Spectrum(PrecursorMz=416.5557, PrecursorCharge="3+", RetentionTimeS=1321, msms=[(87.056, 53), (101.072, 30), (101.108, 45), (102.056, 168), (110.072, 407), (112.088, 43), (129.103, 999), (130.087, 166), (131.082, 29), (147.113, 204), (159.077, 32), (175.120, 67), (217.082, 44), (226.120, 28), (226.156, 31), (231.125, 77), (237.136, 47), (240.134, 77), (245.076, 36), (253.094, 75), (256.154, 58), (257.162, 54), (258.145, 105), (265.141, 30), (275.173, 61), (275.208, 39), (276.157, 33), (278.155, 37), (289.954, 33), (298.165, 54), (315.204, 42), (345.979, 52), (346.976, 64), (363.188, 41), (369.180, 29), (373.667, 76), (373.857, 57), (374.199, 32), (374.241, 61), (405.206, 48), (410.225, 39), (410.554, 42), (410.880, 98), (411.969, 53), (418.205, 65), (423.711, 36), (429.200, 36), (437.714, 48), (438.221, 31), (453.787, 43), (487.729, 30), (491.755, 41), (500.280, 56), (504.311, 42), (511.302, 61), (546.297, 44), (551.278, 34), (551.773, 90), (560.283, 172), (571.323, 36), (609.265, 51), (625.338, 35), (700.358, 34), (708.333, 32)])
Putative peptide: KHDEINHVQK, probability 99%
Modified residues: none | Formula: C53H86N18O17 | Calculated mass: 1246.6418 Da | Error: +2.8 ppm | Share of listed intensity explained: 64% | Bonds covered: 7 of 9 | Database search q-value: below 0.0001 | Measured neutral mass: 1246.645 Da
Explained peaks: 87.06 -> immonium N | 101.07 -> immonium Q | 101.11 -> a1 | 102.06 -> immonium E | 110.07 -> immonium H | 129.10 -> y1-H2O | 130.09 -> y1-NH3 | 147.11 -> y1 | 256.15 -> y4(2+) | 257.16 -> y2-H2O | 258.15 -> y2-NH3 | 275.17 -> y2 | 369.18 -> b6(2+) | 373.86 -> y9(3+) | 374.24 -> y3 | 410.55 -> precursor-H2O(3+) | 410.88 -> precursor-NH3(3+) | 429.20 -> b7-NH3(2+) | 437.71 -> b7(2+) | 491.76 -> y8(2+) | 511.30 -> y4 | 551.28 -> b9(2+) | 551.77 -> y9-NH3(2+) | 560.28 -> y9(2+) | 625.34 -> y5

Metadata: Species listed for the study: Homo sapiens and Mus musculus. Digestion of the proteins employed trypsin. The experiment used Q Exactive as its mass spectrometer.